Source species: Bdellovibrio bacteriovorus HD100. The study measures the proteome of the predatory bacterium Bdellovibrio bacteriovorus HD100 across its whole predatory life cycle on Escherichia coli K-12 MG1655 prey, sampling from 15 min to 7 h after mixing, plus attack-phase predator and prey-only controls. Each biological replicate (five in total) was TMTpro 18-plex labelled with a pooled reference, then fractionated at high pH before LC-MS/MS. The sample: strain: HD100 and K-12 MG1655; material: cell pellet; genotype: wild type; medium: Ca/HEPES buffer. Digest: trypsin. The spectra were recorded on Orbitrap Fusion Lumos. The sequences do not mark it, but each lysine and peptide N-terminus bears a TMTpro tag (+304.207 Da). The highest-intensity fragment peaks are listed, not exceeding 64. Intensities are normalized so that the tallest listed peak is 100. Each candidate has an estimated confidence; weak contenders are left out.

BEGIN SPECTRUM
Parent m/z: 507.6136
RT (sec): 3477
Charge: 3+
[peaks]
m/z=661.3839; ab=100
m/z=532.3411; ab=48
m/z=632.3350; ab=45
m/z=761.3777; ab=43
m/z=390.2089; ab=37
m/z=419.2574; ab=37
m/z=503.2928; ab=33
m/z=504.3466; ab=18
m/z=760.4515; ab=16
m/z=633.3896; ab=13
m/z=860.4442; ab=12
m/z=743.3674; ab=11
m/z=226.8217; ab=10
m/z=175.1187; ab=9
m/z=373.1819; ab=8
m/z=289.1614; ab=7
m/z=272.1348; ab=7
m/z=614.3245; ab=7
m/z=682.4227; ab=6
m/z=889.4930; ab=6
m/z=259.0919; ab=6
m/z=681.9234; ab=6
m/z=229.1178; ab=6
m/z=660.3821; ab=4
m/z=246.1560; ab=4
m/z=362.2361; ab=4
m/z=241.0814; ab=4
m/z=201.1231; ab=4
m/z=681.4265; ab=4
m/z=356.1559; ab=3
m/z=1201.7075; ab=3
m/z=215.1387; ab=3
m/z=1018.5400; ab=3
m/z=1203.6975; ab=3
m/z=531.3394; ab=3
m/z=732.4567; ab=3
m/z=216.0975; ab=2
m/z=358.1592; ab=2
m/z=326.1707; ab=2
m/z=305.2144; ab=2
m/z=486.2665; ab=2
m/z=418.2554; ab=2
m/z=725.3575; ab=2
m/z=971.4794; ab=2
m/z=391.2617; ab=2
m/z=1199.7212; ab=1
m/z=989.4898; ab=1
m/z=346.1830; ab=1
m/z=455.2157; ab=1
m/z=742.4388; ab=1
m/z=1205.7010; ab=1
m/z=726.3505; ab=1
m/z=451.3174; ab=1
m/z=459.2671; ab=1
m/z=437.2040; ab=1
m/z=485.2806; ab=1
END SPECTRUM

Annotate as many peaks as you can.
175.1187 y1, 289.1614 y2, 390.2089 y3, 503.2928 y4, 632.3350 y5, 761.3777 y6, 860.4442 y7, 989.4898 y8, 362.2361 b1, 419.2574 b2, 532.3411 b3, 661.3839 b4, 760.4515 b5, 889.4930 b6, 1018.5400 b7, 272.1348 y2-NH3, 373.1819 y3-NH3, 485.2806 y4-H2O, 486.2665 y4-NH3, 614.3245 y5-H2O, 743.3674 y6-H2O, 971.4794 y8-H2O, 742.4388 b5-H2O, 391.2617 a2, 504.3466 a3, 633.3896 a4, 732.4567 a5, 201.1231 internal EV-CO, 215.1387 internal IT, 216.0975 internal TN, 229.1178 internal EV, 241.0814 internal EE-H2O, 259.0919 internal EE, 358.1592 internal EVE, 305.2144 cleaved tag

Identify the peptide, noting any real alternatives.
GGLEVEEITNR (near certain, 99%)

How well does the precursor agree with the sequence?
The error is +1.5 ppm relative to the theoretical m/z of 507.6128.